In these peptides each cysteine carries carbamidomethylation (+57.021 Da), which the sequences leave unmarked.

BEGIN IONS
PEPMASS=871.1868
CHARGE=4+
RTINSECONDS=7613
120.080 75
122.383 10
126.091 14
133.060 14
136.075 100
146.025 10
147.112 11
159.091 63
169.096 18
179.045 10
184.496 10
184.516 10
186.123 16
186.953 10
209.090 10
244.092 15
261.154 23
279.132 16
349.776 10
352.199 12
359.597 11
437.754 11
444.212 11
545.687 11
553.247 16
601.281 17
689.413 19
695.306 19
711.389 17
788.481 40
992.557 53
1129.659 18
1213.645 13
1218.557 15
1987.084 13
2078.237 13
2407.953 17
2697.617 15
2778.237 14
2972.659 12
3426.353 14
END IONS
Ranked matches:
1. DQGGIHSPPESLVYDGENTWGIGANVVTTLINK [0.90]
Modifications: none | Chemical formula: C153H237N41O52 | Share of listed intensity explained: 43% | Backbone bonds with an ion: 9 of 32 | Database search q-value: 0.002 | Organism: Brugia malayi | Stretches of unproven order: D1-Q2, G3-S7, P8-S11, V13-I22, G23-V26, T28-I31
Fragment matches:
Y immonium 136.08
y1 147.11
W immonium 159.09
b2 244.09
y2 261.15
b11++ 553.25
b12-NH3++ 601.28
y6 689.41
b7 695.31
y7 788.48
y11 1129.66
b12 1218.56

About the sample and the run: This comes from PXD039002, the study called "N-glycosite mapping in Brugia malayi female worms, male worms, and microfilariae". The sample analysed here came from Brugia malayi. Sample conditions: material: whole worms; time: adult female; treatment: PNGase F deglycosylation in 18O water; extract: total tryptic peptides (no enrichment). Protein digestion was performed with trypsin. The spectra come from Q Exactive, and fragmentation was by HCD.